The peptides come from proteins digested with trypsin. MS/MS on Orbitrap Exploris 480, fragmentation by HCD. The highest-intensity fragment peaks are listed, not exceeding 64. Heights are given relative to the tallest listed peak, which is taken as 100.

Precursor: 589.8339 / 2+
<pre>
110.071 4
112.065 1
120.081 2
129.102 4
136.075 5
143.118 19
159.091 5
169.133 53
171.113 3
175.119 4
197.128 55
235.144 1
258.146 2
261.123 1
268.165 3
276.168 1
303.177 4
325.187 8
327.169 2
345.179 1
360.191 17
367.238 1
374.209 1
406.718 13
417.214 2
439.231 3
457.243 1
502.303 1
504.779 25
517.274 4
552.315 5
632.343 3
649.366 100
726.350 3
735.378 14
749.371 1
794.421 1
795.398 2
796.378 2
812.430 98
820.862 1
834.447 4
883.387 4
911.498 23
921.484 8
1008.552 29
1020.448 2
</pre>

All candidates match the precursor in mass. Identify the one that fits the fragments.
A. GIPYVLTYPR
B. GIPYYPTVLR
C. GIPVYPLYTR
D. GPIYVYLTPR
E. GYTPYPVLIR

Candidate C: GIPVYPLYTR.

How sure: firm
Peak assignments: {"649.366": "y5", "812.430": "y6", "197.128": "int. PV", "169.133": "int. PV-CO", "1008.552": "y8", "504.779": "y8++", "911.498": "y7", "143.118": "a2", "360.191": "int. PVY", "406.718": "y6++", "325.187": "y5++", "136.075": "imm. Y", "552.315": "y4", "175.119": "y1", "171.113": "b2", "268.165": "b3", "632.343": "y5-NH3", "439.231": "y3", "795.398": "y6-NH3", "374.209": "int. YPL", "457.243": "int. PVYP", "276.168": "y2", "794.421": "y6-H2O", "261.123": "int. YP", "367.238": "b4"}